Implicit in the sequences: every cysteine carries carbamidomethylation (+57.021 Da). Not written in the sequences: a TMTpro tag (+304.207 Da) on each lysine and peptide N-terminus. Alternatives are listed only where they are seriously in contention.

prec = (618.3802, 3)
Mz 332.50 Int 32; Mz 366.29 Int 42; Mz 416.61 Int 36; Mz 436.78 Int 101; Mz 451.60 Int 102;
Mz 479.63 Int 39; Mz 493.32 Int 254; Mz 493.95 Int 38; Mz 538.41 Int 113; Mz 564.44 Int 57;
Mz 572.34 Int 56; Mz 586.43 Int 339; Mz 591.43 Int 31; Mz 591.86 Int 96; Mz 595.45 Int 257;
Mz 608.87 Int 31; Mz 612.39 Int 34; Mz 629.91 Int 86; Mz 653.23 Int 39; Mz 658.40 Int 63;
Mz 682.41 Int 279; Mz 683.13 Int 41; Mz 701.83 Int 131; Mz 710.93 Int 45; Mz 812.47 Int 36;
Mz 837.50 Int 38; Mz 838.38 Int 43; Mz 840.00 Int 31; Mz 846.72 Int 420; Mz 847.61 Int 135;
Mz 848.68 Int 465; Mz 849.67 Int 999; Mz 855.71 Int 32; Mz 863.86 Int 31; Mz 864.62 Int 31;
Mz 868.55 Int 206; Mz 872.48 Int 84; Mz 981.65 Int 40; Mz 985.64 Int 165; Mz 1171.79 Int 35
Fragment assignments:
538.41,y2
595.45,y3
682.41,y4
868.55,y5
981.65,y6
872.48,b5
436.78,b5++
985.64,b6
493.32,b6++
1171.79,b7
586.43,b7++
629.91,b8++
658.40,b9++
701.83,b10++
Sequences that fit:
#1 RGQILLWSGSK, probability 0.99
Modifications: only the fixed ones; Calculated monoisotopic mass: 1852.1180 Da; Error: +0.4 ppm; Observed mass: 1852.119 Da; Residues whose order the peaks leave open: R1-L5

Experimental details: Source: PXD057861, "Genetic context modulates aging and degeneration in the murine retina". The sample was taken from Mus musculus. Sample details: material: retina; mixed conditions: nine mouse strains at 4, 12 and 18 months, both sexes, plus pooled carrier channel. The proteins were cleaved with trypsin. Acquisition details: instrument Orbitrap Eclipse, fragmentation CID. Fragment tolerance: 0.5 m/z.